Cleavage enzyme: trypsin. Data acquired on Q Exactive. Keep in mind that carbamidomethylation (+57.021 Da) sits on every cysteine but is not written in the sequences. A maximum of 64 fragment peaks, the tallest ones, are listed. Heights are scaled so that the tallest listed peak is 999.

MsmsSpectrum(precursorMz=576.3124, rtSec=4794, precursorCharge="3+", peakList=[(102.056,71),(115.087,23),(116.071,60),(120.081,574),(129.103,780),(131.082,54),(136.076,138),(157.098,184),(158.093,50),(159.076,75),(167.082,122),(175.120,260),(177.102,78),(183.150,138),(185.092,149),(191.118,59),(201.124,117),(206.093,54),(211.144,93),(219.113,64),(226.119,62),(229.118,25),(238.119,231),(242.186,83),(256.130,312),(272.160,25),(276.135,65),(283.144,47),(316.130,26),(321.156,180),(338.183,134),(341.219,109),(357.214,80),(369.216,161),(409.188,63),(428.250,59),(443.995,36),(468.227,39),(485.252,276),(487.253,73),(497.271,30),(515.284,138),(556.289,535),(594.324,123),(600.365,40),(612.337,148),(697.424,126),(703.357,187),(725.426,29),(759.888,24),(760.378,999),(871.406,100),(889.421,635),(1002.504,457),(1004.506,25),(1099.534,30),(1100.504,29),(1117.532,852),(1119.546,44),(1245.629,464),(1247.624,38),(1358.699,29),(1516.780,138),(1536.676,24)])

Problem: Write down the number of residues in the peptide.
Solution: Its length is 15 residues.

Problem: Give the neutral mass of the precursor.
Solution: 1725.915 Da; that is (m/z − 1.00728) times 3.

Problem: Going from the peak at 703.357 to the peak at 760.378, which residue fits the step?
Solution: The gap amounts to 57.021; the matching residue is glycine (G) at residue mass 57.021.

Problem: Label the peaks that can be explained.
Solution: 175.120 -> y1 +R | 338.183 -> y2 +Y | 485.252 -> y3 +F | 556.289 -> y4 +A | 703.357 -> y5 +F | 760.378 -> y6 +G | 889.421 -> y7 +E | 1002.504 -> y8 +I | 1117.532 -> y9 +D | 1245.629 -> y10 +K | 1516.780 -> y13 +SAL | 211.144 -> b2 +LP | 369.216 -> b4 +SA | 725.426 -> b7 +LKD | 158.093 -> y1-NH3 | 321.156 -> y2-NH3 | 468.227 -> y3-NH3 | 871.406 -> y7-H2O | 1100.504 -> y9-NH3 | 183.150 -> a2 | 341.219 -> a4 | 697.424 -> a7 | 131.082 -> internal-SA-CO | 157.098 -> internal-PS-CO | 159.076 -> internal-SA | 167.082 -> internal-PS-H2O | 185.092 -> internal-PS | 191.118 -> internal-FA-CO | 201.124 -> internal-DI-CO | 219.113 -> internal-FA | 229.118 -> internal-DI | 238.119 -> internal-PSA-H2O | 242.186 -> internal-LK | 256.130 -> internal-PSA | 272.160 -> internal-SAL | 276.135 -> internal-GFA | 357.214 -> internal-LKD | 428.250 -> internal-ALKD | 612.337 -> internal-PSALKD | 102.056 -> E immonium | 120.081 -> F immonium | 136.076 -> Y immonium

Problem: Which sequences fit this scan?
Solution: LPSALKDIEGFAFYR (99%)

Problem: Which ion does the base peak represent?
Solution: That's y6 at m/z 760.378, in other words the last 6 residues (GFAFYR), charge 1+.

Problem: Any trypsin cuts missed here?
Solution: Cleavage did not occur after K6; the total is 1.

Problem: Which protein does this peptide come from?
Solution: Leucine-rich repeat domain-containing protein (HMPREF9195_01438, A0AA87NLN1, Treponema medium), residues 89 to 103.